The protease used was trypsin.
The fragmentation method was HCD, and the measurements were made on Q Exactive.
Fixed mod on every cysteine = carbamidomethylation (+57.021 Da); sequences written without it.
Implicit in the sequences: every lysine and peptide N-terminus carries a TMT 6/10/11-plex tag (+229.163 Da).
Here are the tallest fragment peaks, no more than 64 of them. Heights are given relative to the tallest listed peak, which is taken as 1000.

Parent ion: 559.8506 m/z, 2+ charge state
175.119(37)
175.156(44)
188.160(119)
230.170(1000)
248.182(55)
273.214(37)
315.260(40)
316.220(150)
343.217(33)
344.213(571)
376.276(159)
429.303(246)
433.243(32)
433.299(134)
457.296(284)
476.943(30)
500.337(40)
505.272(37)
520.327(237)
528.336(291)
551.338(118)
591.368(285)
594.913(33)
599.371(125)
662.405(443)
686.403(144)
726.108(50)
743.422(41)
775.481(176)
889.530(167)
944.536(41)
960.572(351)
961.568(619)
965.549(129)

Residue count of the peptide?
Peptide length = 7 residues.

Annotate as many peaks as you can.
376.276 y1, 433.299 y2, 520.327 y3, 591.368 y4, 662.405 y5, 775.481 y6, 344.213 b1, 457.296 b2, 528.336 b3, 599.371 b4, 686.403 b5, 743.422 b6, 316.220 a1, 429.303 a2, 500.337 a3, 551.338 p-NH3²⁺, 230.170 tag ion

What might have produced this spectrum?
{"NIAASGK": "99%"}

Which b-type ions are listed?
b1, b2, b3, b4, b5 and b6.